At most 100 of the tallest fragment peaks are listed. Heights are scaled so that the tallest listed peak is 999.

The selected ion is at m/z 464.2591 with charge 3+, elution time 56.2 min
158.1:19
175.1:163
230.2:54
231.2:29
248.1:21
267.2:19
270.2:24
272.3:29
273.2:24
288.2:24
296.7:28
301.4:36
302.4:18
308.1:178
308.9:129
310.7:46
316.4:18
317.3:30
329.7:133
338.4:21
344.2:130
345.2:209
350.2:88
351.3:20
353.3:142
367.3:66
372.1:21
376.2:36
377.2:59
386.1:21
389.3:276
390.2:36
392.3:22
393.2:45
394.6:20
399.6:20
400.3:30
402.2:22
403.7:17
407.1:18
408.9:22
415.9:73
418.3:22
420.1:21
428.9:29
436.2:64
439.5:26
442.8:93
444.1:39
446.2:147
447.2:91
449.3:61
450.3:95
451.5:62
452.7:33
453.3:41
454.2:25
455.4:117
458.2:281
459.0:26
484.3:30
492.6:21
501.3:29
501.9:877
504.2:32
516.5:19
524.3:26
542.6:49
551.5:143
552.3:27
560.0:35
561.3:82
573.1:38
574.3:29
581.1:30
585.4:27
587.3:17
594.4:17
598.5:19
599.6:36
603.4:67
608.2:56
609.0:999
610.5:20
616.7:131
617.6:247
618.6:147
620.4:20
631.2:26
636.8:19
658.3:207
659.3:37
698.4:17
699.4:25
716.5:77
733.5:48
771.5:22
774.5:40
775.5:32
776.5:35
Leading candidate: [+229.1629]-RFSLPGDVDR, confident
Molecular formula: C58[13C]4H100N17[15N]O18
Theoretical neutral mass: 1389.7568 Da
Mass error: -0.9 ppm
Matched intensity: 40%
Bond coverage: 7 of 9
Protein match: All trans-polyprenyl-diphosphate synthase PDSS1 (PDSS1, Q5T2R2)
Interpreted peaks: 175.1 y1 +R, 389.3 y3 +VD, 504.2 y4 +D, 561.3 y5 +G, 658.3 y6 +P, 329.7 y6++, 771.5 y7 +L, 733.5 b4, 501.9 b7++ +PGD, 551.5 b8++ +V, 609.0 b9++ +D, 390.2 y3 M+1, 659.3 y6 M+1

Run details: The sample was obtained from Homo sapiens. Conditions of this sample: fraction: 5. Digestion of the proteins employed trypsin. Data were collected with CID fragmentation on Orbitrap Fusion Lumos. Fragment masses are of low resolution, good to about 0.5 m/z.